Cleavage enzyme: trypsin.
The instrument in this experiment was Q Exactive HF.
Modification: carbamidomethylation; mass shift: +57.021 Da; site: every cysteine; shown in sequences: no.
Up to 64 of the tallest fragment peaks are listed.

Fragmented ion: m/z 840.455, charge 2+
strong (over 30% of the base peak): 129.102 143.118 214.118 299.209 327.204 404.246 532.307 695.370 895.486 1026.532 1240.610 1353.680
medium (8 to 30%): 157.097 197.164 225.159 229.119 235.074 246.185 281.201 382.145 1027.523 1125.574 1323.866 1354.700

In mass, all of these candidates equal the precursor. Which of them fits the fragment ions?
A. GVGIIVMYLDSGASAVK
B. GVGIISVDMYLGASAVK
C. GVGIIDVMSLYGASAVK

Answer: C
b and y ions matched: 7 for A, 7 for B and 10 for C.

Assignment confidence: high
Peak identities: a2 = 129.102, b2 = 157.097, b3 = 214.118, internal-ID = 229.119, y2 = 246.185, y3-H2O = 299.209, b4 = 327.204, y4 = 404.246, y6 = 532.307, y7 = 695.370, y9 = 895.486, y10 = 1026.532, y12 = 1240.610